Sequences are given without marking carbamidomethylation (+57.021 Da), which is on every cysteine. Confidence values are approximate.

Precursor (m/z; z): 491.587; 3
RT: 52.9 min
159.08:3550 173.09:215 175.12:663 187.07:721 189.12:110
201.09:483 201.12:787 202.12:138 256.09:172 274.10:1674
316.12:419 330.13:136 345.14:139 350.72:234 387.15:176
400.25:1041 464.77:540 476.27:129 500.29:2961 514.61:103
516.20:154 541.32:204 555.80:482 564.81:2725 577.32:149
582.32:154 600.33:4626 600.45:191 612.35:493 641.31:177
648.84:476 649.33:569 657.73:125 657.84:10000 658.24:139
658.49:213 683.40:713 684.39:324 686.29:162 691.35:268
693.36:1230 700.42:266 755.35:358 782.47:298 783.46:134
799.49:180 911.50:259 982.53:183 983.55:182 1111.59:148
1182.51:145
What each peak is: [(657.84, "y12++"), (600.33, "y11++"), (159.08, "b2"), (500.29, "y9++"), (564.81, "y10++"), (274.10, "b3"), (693.36, "y13++"), (400.25, "y7++"), (187.07, "internal-AD"), (683.40, "y6-NH3"), (175.12, "y1"), (649.33, "y12-NH3++"), (464.77, "y8++"), (612.35, "y5-NH3"), (201.09, "internal-AE"), (555.80, "y10-H2O++"), (648.84, "y12-H2O++"), (316.12, "internal-DAE"), (782.47, "y7-NH3"), (700.42, "y6"), (911.50, "y8-NH3"), (350.72, "y6++"), (173.09, "internal-AE-CO"), (541.32, "y4-NH3"), (799.49, "y7"), (641.31, "b13-NH3++"), (387.15, "internal-ADAE"), (256.09, "b3-H2O"), (1111.59, "y10-NH3"), (345.14, "b4")]
Rank 1: SADAEAEVAALNRR
How sure: high
Modified residues: none; Elemental formula: C59H101N21O23; Monoisotopic mass: 1471.7379 Da; Share of listed intensity explained: 89%; Bond coverage: 9 of 13; From protein: Tropomyosin (RvY_05755, A0A1D1UW61); Protein positions: 97-110

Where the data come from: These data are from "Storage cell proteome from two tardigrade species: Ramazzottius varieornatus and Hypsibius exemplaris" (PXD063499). The study covers Ramazzottius varieornatus and Hypsibius exemplaris. Sample details: material: storage cells; treatment: starved 48 h. Proteins were cut into peptides with trypsin. How were the spectra acquired? On Orbitrap Exploris 480, using HCD.